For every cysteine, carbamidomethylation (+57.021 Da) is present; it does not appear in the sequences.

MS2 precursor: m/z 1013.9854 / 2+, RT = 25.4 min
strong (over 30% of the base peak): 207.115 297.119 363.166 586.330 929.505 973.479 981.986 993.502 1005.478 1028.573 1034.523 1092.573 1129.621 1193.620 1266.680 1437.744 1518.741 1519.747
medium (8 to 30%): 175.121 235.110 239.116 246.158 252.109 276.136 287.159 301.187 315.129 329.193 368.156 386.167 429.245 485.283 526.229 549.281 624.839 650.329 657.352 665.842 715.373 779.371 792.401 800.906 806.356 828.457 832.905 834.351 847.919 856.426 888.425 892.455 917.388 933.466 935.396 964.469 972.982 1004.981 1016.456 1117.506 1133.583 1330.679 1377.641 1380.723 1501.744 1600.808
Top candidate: SFQYGNHTVTLETGVM[Oxidation]AR [confident]
Mods: oxidation on M16 | Matched intensity: 75% | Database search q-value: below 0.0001 | Measured neutral mass: 2025.956 Da | Order not fixed by the main ion series: S1-F2, G5-N6, G14-M16
Annotated peaks: y1 = 175.121, a2 = 207.115, b2 = 235.110, y2 = 246.158, y3-CH4SO = 329.193, b3 = 363.166, y5-CH4SO = 485.283, b4 = 526.229, y5 = 549.281, y6-CH4SO = 586.330, y6 = 650.329, y12^2+ = 665.842, y7-CH4SO = 715.373, y7 = 779.371, y15-CH4SO^2+ = 800.906, a7 = 806.356, y8-CH4SO = 828.457, y15^2+ = 832.905, b7 = 834.351, y16-NH3^2+ = 888.425, y8 = 892.455, b8-H2O = 917.388, y9-CH4SO = 929.505, b8 = 935.396, p-CH4SO^2+ = 981.986, y9 = 993.502, p-H2O^2+ = 1004.981, p-NH3^2+ = 1005.478, b9-H2O = 1016.456, y10-CH4SO = 1028.573, y10 = 1092.573, b10-H2O = 1117.506, y11-CH4SO = 1129.621, y11 = 1193.620, y12-CH4SO = 1266.680, y12 = 1330.679, b12 = 1377.641, y13-CH4SO = 1380.723, y14-CH4SO = 1437.744, y14 = 1501.744, y15-CH4SO = 1600.808

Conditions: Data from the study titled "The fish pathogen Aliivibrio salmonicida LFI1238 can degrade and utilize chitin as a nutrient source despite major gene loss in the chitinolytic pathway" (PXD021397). Sample source (organism): Aliivibrio salmonicida LFI1238. Sample conditions: strain: LFI1238; medium: minimal medium with 1% beta-chitin as sole carbon source; time: mid-exponential phase. Proteins were subjected to digestion with trypsin. Instrument used: Q Exactive. Fragmentation used: HCD.